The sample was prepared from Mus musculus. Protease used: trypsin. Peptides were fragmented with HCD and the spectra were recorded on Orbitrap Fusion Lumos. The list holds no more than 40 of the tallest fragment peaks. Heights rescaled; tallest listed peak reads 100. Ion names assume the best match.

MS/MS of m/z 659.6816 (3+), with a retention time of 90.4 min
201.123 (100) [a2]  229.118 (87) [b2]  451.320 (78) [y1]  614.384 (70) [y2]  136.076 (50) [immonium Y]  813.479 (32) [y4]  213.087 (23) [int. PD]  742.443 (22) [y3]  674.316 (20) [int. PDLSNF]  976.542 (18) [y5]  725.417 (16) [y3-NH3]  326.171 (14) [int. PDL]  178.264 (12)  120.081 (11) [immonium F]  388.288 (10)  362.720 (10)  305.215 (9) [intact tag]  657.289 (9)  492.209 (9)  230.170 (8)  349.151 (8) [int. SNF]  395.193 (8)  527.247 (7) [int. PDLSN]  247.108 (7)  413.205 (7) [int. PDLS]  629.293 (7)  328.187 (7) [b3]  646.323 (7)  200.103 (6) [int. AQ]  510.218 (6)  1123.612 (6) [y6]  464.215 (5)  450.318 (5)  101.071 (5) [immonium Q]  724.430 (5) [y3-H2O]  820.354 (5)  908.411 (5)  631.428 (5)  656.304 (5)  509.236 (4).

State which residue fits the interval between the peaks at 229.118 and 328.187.
The distance between the peaks is 99.069, which fits the residue mass of valine (V), 99.068.

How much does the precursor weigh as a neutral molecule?
1976.023 Da, the result of (m/z minus 1.00728) times 3.

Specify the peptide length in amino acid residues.
14 residues in total.

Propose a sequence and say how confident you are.
DLVPDLSNFYAQYK(tmtpro)
Estimated probability: 0.99

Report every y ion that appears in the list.
y1, y2, y3, y4, y5 and y6.

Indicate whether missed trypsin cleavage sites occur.
There are none.

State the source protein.
Succinate dehydrogenase [ubiquinone] iron-sulfur subunit, mitochondrial (Sdhb, Q9CQA3), residues 140 to 153.